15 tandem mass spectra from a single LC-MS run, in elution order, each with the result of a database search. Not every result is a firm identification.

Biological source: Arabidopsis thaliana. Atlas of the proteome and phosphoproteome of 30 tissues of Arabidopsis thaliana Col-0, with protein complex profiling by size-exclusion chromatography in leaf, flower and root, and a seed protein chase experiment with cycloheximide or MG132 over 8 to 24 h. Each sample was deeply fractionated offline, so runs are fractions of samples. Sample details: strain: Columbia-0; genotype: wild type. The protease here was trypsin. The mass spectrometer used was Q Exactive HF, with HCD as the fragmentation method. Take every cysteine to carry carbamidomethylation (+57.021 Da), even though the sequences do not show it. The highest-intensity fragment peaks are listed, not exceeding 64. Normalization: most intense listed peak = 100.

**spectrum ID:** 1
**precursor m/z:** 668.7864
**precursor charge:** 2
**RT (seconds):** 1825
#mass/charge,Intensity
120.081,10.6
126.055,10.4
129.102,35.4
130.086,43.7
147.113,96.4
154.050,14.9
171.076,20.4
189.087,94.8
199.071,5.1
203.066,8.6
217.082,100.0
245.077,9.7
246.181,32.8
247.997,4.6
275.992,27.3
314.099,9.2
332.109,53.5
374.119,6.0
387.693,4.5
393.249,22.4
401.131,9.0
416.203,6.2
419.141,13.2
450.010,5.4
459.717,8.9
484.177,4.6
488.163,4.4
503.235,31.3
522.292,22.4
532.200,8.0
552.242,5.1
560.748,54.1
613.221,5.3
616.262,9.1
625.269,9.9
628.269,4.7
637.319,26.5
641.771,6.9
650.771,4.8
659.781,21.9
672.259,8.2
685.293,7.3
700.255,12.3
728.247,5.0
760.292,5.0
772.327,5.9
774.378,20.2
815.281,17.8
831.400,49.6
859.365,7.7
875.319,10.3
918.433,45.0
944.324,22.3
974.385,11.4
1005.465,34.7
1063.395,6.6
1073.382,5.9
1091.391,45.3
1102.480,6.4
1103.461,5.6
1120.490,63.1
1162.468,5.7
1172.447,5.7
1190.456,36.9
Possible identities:
- SEDSSGHDEFVK (prob. 0.99)
Measured neutral mass: 1335.558 Da
Peak labels:
mz,ion
217.08,b_2
147.11,y_1
189.09,a_2
1120.49,y_10
560.75,y_10^2
332.11,b_3
831.40,y_7
1091.39,b_10
918.43,y_8
130.09,y_1-NH3
1190.46,b_11
129.10,y_1-H2O
1005.47,y_9
246.18,y_2
503.24,y_9^2
637.32,y_5
393.25,y_3
522.29,y_4
944.32,b_9
659.78,parent-H2O^2
774.38,y_6
815.28,b_8
419.14,b_4
700.26,b_7
120.08,imm. F
625.27,y_11^2
245.08,int ED
314.10,b_3-H2O
616.26,y_11-H2O^2
401.13,b_4-H2O
459.72,y_8^2
203.07,int DS
672.26,a_7
1063.40,a_10
1102.48,y_10-H2O
416.20,y_7^2
1073.38,b_10-H2O
1162.47,a_11
1172.45,b_11-H2O
1103.46,y_10-NH3
199.07,b_2-H2O
387.69,y_6^2
488.16,b_5-H2O

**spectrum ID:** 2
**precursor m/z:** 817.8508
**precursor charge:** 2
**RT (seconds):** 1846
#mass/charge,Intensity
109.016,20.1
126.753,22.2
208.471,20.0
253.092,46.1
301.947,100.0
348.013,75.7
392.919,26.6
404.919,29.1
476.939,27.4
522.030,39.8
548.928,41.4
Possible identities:
- DHEYSNPTVGDGSEK (prob. 0.60)
Measured neutral mass: 1633.687 Da
Peak labels:
mz,ion
253.09,b_2

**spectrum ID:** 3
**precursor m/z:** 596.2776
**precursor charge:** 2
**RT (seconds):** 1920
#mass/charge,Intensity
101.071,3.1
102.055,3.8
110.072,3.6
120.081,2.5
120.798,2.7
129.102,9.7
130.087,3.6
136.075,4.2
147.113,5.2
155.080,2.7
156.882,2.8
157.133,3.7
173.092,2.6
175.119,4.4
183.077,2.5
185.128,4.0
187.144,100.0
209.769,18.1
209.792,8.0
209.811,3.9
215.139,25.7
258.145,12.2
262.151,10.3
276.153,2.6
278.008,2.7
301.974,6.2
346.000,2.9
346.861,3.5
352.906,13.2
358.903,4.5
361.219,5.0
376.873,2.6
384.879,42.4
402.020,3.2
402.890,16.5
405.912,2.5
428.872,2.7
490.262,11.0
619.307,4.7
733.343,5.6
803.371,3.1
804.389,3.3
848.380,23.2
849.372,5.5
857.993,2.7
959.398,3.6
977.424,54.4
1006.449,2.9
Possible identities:
- TLEDNEEVSR (prob. 0.99)
Measured neutral mass: 1190.541 Da
Peak labels:
mz,ion
187.14,a_2
977.42,y_8
215.14,b_2
848.38,y_7
490.26,y_4
262.15,y_2
733.34,y_6
361.22,y_3
619.31,y_5
175.12,y_1
102.06,imm. E
959.40,y_8-H2O

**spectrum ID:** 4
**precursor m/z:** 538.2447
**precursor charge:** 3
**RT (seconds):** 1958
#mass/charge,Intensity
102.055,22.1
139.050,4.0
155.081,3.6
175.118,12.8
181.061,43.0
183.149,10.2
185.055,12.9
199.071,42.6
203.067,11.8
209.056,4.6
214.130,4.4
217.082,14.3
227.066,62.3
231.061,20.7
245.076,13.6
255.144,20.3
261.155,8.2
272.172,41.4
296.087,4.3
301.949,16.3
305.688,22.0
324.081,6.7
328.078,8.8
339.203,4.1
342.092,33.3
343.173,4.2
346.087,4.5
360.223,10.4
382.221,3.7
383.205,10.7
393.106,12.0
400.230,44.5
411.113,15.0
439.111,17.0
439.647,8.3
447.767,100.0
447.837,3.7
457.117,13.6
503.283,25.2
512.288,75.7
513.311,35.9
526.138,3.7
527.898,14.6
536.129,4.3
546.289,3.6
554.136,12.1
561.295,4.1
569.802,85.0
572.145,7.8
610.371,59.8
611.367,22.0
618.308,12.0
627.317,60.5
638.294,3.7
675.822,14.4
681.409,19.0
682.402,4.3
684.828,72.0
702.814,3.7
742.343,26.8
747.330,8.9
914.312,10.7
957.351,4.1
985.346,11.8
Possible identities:
- EDDDDEGRAPIQPR (prob. 0.99)
Measured neutral mass: 1611.712 Da
Peak labels:
mz,ion
447.77,y_8^2
569.80,y_10^2
512.29,y_9^2
684.83,y_12^2
227.07,b_2-H2O
627.32,y_11^2
610.37,y_5
400.23,y_3
272.17,y_2
513.31,y_4
342.09,b_3-H2O
742.34,y_13^2
503.28,y_9-H2O^2
102.06,a_1
305.69,y_5^2
231.06,int DD
255.14,y_2-NH3
681.41,y_6
675.82,y_12-H2O^2
217.08,a_2
245.08,b_2
457.12,b_4-H2O
175.12,y_1
618.31,y_11-H2O^2
985.35,b_9-H2O
203.07,int DD-CO
383.21,y_3-NH3
914.31,b_8-H2O
572.15,b_5-H2O
346.09,int DDD
214.13,int GR
343.17,int EGR
339.20,int PIQ
382.22,y_3-H2O

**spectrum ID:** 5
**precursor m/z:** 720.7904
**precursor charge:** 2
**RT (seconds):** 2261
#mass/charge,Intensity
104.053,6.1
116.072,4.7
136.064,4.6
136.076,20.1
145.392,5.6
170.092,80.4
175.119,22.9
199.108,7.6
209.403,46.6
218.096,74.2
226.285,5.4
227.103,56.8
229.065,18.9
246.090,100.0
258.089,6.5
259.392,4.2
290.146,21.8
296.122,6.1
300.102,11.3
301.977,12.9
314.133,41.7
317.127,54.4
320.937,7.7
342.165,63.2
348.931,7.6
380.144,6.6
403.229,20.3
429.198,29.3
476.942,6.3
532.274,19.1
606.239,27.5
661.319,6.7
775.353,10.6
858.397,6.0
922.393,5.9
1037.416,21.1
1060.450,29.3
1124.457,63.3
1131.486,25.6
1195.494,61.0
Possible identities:
- NMASDM[Oxidation]NEELDR (prob. 0.99)
Measured neutral mass: 1439.566 Da
Peak labels:
mz,ion
246.09,b_2
218.10,a_2
1124.46,y_9
1195.49,y_10
317.13,b_3
1060.45,y_9-CH4SO
1131.49,y_10-CH4SO
175.12,y_1
290.15,y_2
1037.42,y_8
403.23,y_3
532.27,y_4
229.07,b_2-NH3
300.10,b_3-NH3
775.35,y_6
661.32,y_5
104.05,imm. M
858.40,y_7-CH4SO
922.39,y_7

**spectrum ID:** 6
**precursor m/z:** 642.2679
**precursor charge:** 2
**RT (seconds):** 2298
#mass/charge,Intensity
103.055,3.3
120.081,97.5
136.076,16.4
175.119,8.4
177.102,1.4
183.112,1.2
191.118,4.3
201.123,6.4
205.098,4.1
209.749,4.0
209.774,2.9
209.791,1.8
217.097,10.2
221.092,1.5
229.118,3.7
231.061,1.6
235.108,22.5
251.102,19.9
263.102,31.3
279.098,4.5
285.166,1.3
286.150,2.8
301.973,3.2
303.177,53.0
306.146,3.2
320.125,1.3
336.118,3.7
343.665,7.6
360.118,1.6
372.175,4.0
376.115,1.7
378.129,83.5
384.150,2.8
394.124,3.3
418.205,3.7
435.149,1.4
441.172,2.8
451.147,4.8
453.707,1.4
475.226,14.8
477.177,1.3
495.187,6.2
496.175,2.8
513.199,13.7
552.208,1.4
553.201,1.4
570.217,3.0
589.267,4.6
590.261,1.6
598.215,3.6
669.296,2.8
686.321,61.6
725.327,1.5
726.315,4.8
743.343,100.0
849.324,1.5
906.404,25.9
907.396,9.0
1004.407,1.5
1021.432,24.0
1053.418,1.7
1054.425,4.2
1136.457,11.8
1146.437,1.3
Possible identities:
- FDDYGPNGDQR (prob. 0.99)
Measured neutral mass: 1282.521 Da
Peak labels:
mz,ion
743.34,y_7
120.08,imm. F
378.13,b_3
686.32,y_6
303.18,y_2
263.10,b_2
906.40,y_8
1021.43,y_9
235.11,a_2
251.10,int DY-CO
136.08,imm. Y
475.23,y_4
1136.46,y_10
175.12,y_1
343.67,y_6^2
451.15,int DDYG
726.32,y_7-NH3
589.27,y_5
279.10,int DY
372.18,y_7^2
418.21,y_3
336.12,int DYG
598.22,b_5
394.12,int DDY
570.22,a_5
669.30,y_6-NH3
286.15,y_2-NH3
384.15,int PNGD
360.12,b_3-H2O
231.06,int DD
725.33,y_7-H2O
1004.41,y_9-NH3
221.09,int YG
453.71,y_8^2
285.17,y_2-H2O

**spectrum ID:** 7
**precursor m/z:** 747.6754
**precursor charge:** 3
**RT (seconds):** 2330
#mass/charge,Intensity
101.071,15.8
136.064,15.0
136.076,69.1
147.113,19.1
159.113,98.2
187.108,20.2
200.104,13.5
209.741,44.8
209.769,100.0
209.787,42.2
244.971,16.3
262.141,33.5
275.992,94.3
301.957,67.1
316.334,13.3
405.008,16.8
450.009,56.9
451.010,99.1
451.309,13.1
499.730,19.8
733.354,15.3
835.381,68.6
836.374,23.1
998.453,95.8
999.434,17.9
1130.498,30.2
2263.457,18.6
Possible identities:
- SVDDKQEEAQIYGGESKDDK (prob. 0.90)
Measured neutral mass: 2240.004 Da
Peak labels:
mz,ion
159.11,a_2
998.45,y_9
136.08,imm. Y
835.38,y_8
262.14,y_2
1130.50,b_10
187.11,b_2
499.73,y_9^2
147.11,y_1
101.07,imm. Q

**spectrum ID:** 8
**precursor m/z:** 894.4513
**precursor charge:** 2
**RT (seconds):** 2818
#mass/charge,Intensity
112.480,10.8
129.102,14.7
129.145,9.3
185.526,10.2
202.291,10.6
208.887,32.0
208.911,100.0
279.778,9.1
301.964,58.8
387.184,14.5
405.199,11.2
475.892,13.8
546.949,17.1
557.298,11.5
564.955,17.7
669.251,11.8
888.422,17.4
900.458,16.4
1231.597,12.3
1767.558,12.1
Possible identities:
- KAEEVTETPAVVEEEK (prob. 0.60)
Measured neutral mass: 1786.888 Da
Peak labels:
mz,ion
888.42,b_8
900.46,y_8
129.10,y_1-H2O
387.18,y_3-H2O
1231.60,y_11
557.30,b_5
405.20,y_3

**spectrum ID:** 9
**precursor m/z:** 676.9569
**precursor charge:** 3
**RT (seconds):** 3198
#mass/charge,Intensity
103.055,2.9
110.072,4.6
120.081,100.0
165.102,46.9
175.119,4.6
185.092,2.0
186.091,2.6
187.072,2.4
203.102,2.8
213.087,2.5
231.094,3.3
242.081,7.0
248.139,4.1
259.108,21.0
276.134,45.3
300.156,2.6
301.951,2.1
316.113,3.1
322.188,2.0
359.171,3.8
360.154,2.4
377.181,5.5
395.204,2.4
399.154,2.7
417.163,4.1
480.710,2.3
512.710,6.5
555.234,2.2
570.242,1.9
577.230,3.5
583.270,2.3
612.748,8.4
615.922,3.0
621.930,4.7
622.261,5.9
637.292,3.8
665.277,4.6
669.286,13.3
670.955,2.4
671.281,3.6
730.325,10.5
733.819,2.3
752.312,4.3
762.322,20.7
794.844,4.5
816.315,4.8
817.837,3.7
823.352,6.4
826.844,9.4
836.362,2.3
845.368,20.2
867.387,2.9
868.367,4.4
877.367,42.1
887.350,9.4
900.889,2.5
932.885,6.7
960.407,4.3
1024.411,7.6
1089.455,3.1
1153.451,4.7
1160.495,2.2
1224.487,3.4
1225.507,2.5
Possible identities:
- FQTEGELAEHAM[Oxidation]NCGYR (prob. 0.99)
Measured neutral mass: 2027.849 Da
Peak labels:
mz,ion
120.08,imm. F
276.13,b_2
877.37,y_15^2
259.11,b_2-NH3
762.32,y_13^2
845.37,y_15-CH4SO^2
730.33,y_13-CH4SO^2
826.84,y_14^2
887.35,y_7
612.75,y_10^2
1024.41,y_8
932.89,y_16-NH3^2
512.71,y_8^2
823.35,y_7-CH4SO
377.18,b_3
816.32,y_6
1153.45,y_9
175.12,y_1
110.07,imm. H
794.84,y_14-CH4SO^2
868.37,y_15-H2O^2
960.41,y_8-CH4SO
752.31,y_6-CH4SO
417.16,int TEGE
248.14,a_2
359.17,b_3-H2O
817.84,b_14^2
671.28,parent-NH3^3
577.23,y_9^2
1224.49,y_10
316.11,int EGE
1089.46,y_9-CH4SO
300.16,int GEL
395.20,y_3
670.96,parent-H2O^3
360.15,b_3-NH3
187.07,int EG
480.71,y_8-CH4SO^2
1160.50,y_10-CH4SO
555.23,y_4

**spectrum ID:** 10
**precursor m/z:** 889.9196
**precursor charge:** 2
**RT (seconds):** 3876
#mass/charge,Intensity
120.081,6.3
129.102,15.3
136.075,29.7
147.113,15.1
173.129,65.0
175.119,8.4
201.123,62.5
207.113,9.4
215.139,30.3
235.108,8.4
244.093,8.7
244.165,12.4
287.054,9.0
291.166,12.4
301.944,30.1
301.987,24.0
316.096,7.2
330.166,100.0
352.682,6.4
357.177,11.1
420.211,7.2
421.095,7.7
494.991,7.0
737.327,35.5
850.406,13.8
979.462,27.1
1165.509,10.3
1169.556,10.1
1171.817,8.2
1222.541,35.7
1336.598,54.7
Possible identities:
- TVEINGGEELSTEEGSK (prob. 0.99)
Measured neutral mass: 1777.825 Da
Peak labels:
mz,ion
330.17,b_3
173.13,a_2
201.12,b_2
1336.60,y_13
1222.54,y_12
737.33,y_7
979.46,y_9
129.10,y_1-H2O
147.11,y_1
850.41,y_8
291.17,y_3
357.18,int EIN
1165.51,y_11
244.09,int GGE
420.21,y_4

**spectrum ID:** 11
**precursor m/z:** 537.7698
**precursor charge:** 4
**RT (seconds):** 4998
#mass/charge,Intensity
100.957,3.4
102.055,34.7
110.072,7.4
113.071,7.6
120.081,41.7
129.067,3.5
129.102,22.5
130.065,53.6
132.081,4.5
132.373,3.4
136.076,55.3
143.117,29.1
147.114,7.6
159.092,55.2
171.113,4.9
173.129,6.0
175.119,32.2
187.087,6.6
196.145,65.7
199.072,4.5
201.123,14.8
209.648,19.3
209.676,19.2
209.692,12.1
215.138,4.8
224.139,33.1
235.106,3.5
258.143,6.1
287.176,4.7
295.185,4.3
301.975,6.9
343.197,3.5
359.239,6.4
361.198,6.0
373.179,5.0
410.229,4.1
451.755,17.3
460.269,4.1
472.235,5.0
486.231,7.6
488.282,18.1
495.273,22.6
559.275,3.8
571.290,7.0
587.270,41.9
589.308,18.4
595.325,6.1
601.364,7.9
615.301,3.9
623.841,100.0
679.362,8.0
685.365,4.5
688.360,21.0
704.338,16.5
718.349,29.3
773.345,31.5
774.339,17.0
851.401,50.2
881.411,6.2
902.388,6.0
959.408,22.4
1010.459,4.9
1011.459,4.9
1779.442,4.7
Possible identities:
- KVDEDWEGISSSLEEIRR (prob. 0.99)
Measured neutral mass: 2147.050 Da
Peak labels:
mz,ion
623.84,y_11^2
159.09,imm. W
587.27,b_5
102.06,imm. E
175.12,y_1
773.35,b_6
495.27,y_8^2
959.41,b_8
688.36,y_12^2
451.76,y_7^2
679.36,y_12-H2O^2
486.23,int WEGI
258.14,int GIS
595.33,y_10^2
902.39,b_7
472.24,b_4
287.18,y_4^2
685.37,y_5-NH3
559.28,a_5
343.20,b_3

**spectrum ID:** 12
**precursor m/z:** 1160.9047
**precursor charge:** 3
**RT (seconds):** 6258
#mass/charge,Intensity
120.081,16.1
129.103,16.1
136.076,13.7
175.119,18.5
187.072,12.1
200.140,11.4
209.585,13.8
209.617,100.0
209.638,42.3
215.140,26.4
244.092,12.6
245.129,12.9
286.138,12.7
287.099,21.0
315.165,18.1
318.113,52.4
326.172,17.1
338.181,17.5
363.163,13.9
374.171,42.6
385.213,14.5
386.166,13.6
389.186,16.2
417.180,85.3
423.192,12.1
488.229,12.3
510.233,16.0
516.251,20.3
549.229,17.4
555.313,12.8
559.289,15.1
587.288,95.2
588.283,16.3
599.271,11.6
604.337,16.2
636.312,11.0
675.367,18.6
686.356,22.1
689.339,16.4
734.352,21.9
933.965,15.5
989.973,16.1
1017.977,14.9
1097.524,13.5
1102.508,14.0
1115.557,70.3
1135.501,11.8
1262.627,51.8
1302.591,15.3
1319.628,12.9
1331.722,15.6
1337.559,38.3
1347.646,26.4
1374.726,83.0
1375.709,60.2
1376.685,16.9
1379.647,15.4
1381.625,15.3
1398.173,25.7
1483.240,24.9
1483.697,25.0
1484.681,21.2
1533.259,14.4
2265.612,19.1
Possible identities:
- MGEVVAVTGDGTNDAPALHEADIGLAMGIAGTEVAK (prob. 0.60)
Measured neutral mass: 3479.692 Da
Peak labels:
mz,ion
587.29,b_6
417.18,b_4
318.11,b_3
1347.65,y_28^2
1398.17,y_29^2
1483.24,y_31^2
686.36,b_7
516.25,b_5
675.37,y_7
338.18,y_7^2
389.19,a_4
604.34,y_6
129.10,y_1-H2O
559.29,a_6
286.14,int GEV
200.14,y_2-H2O

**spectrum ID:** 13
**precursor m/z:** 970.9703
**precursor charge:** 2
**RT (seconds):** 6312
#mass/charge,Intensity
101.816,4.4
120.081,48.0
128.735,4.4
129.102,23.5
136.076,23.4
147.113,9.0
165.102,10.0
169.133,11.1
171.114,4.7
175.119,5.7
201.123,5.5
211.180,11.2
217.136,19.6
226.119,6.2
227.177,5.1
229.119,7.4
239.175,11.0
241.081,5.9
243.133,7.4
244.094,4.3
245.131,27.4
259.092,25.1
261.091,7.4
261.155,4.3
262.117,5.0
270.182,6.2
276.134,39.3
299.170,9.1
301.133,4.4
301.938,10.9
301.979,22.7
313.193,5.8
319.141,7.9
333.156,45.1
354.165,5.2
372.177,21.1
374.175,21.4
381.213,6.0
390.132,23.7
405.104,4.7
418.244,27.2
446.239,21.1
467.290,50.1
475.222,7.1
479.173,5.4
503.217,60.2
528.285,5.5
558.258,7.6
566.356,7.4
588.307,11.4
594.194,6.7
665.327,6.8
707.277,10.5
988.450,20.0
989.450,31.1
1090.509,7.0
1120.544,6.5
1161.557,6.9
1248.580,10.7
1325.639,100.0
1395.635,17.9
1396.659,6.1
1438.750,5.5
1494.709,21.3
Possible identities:
- LMEEIPTFSEVFQENK (prob. 0.90)
Measured neutral mass: 1939.926 Da
Peak labels:
mz,ion
1325.64,y_11
503.22,b_4
120.08,imm. F
245.13,b_2
390.13,int MEE
129.10,y_1-H2O
374.18,b_3
372.18,int EEI
217.14,a_2
147.11,y_1
475.22,a_4
665.33,y_5
354.17,int EEI-H2O
261.16,y_2

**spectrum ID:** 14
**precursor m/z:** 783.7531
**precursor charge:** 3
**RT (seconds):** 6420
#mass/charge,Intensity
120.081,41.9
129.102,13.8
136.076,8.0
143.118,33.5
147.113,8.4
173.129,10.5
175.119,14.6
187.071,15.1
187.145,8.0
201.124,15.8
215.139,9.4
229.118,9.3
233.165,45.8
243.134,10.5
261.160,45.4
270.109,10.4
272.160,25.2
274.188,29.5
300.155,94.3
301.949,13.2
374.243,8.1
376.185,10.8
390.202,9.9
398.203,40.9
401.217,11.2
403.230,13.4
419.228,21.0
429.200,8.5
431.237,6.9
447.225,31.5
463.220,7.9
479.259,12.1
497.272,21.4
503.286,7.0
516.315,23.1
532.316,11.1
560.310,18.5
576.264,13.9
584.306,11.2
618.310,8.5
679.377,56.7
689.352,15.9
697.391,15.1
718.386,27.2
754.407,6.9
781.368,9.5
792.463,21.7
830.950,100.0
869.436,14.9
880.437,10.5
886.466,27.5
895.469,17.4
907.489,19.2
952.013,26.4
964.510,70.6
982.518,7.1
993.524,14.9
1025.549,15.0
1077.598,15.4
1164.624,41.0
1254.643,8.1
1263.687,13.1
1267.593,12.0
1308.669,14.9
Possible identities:
- ADLFLEPGDKVSIGDIYLEVR (prob. 0.99)
Measured neutral mass: 2348.237 Da
Peak labels:
mz,ion
830.95,y_15^2
300.16,b_3
964.51,y_8
679.38,y_5
233.17,int LF-CO
261.16,int LF
120.08,imm. F
1164.62,y_10
398.20,int PGDK
447.23,b_4
274.19,y_2
886.47,y_16-H2O^2
952.01,y_17^2
272.16,a_3
516.32,y_4
792.46,y_6
497.27,int PGDKV
419.23,a_4
907.49,y_7
560.31,b_5
895.47,y_16^2
689.35,b_6
201.12,int SI
1077.60,y_9
187.07,b_2
1025.55,y_18^2
175.12,y_1
403.23,y_3
1263.69,y_11
584.31,b_11-H2O^2
532.32,a_5
376.19,int DLF
173.13,int SI-CO
243.13,int LE
270.11,int PGD
390.20,int FLE
215.14,int LE-CO
229.12,int DL
1254.64,b_12-H2O
374.24,int LFL
136.08,imm. Y
503.29,int LFLE

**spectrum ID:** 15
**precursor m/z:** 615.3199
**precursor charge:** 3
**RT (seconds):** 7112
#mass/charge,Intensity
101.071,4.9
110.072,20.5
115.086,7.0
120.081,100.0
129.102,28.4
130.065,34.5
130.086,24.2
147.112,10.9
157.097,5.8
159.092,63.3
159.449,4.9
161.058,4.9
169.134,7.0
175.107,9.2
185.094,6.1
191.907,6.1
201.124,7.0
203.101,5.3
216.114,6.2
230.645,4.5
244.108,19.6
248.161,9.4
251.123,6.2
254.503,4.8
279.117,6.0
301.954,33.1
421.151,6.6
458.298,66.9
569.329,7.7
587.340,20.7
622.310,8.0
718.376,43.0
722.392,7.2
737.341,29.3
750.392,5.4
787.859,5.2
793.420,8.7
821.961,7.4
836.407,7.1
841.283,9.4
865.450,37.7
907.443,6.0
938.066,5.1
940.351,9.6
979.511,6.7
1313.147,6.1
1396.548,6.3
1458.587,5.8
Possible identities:
- AKEFFLGWFMEPLTK (prob. 0.99)
Measured neutral mass: 1842.938 Da
Peak labels:
mz,ion
120.08,imm. F
458.30,y_4
159.09,imm. W
718.38,y_6
865.45,y_7
129.10,y_1-H2O
130.09,y_1-NH3
587.34,y_5
244.11,int GW
147.11,y_1
248.16,y_2
793.42,b_7
569.33,y_5-H2O
979.51,b_8
216.11,int GW-CO
251.12,int FM-CO
279.12,int FM
Another precursor seems to contribute: CENHNADVAVDFYHR (3+, m/z 616.27): y_4 622.31, y_5 737.34, y_6 836.41, y_7 907.44